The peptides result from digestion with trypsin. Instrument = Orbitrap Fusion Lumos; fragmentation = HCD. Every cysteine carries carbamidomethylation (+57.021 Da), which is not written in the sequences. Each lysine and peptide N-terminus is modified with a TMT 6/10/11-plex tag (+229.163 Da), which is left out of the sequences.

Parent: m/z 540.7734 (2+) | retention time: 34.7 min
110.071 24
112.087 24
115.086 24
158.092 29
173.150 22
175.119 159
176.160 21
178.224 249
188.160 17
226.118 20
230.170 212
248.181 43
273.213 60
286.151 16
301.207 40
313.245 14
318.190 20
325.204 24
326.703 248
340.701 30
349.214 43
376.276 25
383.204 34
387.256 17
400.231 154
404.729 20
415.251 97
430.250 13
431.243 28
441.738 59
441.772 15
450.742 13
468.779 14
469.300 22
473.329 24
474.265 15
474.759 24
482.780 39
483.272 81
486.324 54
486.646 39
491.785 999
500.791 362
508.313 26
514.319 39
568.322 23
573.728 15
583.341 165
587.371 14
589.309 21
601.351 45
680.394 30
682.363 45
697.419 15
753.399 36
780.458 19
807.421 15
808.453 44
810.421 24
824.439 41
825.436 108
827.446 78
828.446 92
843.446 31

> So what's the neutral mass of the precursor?
Neutral mass: 1079.532 Da; formula: (m/z − 1.00728) × 2.

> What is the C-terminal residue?
R, that is, arginine.

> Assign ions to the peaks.
491.785 = precursor-98^2+ | 230.170 = intact tag | 583.341 = b4-98 | 175.119 = y1 | 400.231 = y3 | 415.251 = b2 | 273.213 = a1 | 486.324 = a3 | 682.363 = y6-98 | 808.453 = b6-98 | 301.207 = b1 | 514.319 = b3 | 383.204 = y3-17 | 680.394 = b5-98 | 158.092 = y1-17 | 112.087 = immonium R-17 | 568.322 = y5-98 | 226.118 = int. PQ | 387.256 = a2 | 286.151 = y2-17

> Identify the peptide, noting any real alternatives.
  ANVS(ph)PQR - 99%

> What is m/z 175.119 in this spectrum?
m/z: 175.119 | Ion: y1 | Description: the last residue (R), charge 1+

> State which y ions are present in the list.
y1 and y3.

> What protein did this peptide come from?
Ral GTPase activating protein, alpha subunit 1 (Ralgapa1, A0A2I3BRX9), residues 1234 to 1240.

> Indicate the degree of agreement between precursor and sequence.
The calculated value is m/z 540.7737, and the resulting error is -0.5 ppm.